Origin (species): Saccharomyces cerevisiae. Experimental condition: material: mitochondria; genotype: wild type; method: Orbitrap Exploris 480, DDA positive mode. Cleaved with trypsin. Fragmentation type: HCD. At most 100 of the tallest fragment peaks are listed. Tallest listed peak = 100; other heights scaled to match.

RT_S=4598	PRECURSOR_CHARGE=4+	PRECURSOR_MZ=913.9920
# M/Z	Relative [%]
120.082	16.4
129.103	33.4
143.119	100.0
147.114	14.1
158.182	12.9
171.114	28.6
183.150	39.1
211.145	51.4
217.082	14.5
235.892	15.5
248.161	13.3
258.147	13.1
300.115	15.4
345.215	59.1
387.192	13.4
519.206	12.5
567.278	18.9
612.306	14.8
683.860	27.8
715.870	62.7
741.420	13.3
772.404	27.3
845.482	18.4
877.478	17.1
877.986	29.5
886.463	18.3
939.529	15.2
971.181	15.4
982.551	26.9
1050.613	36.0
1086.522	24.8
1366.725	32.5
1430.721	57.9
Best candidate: GISETAAIFAGVDVTKEPIPIIPTVHYNM[+15.9949]GGIPTK (prob. 0.90)
PTMs: oxidation on M29
Calculated mass: 3651.9222 Da
Organism: Saccharomyces cerevisiae
Observed mass: 3651.939 Da
Annotation: 120.082 -> immonium F; 129.103 -> y1-H2O; 143.119 -> a2; 147.114 -> y1; 171.114 -> b2; 183.150 -> PI-CO internal; 211.145 -> PI internal; 217.082 -> SE internal; 248.161 -> y2; 258.147 -> b3; 345.215 -> y3; 387.192 -> b4; 567.278 -> y10²⁺; 612.306 -> b7-H2O; 715.870 -> y13²⁺; 772.404 -> y14²⁺; 845.482 -> y16-CH4SO²⁺; 877.478 -> y16²⁺; 877.986 -> y16²⁺+i; 982.551 -> y18²⁺; 1366.725 -> y13-CH4SO; 1430.721 -> y13